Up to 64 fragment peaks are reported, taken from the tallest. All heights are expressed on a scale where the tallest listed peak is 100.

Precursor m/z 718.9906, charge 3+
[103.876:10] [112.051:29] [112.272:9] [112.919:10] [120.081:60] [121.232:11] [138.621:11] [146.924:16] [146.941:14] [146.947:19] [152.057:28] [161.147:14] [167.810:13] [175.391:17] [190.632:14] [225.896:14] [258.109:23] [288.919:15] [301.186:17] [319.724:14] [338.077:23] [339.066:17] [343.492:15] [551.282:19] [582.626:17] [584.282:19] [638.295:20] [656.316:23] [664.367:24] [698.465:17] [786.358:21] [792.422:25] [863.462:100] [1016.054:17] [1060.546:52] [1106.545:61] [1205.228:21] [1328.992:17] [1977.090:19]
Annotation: y(4) = 551.282; y(5) +I = 664.367; y(6) +Q = 792.422; y(7) +A = 863.462; y(9) +DQ = 1106.545; imm. F = 120.081
First choice: ATS[+79.9663]NVFAMFDQAQIQEFK (confidence 55%) / AT[+79.9663]SNVFAMFDQAQIQEFK (confidence 35%)
Precursor neutral mass: 2153.950 Da

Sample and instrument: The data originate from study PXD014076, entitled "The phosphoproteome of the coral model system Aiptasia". Sample species: Exaiptasia diaphana. The sample: material: whole anemones; extract: TiO2 phosphopeptide enrichment after high pH fractionation. The proteins underwent trypsin digestion. Where isotope peaks gave a fragment's charge, it was converted to its singly charged m/z.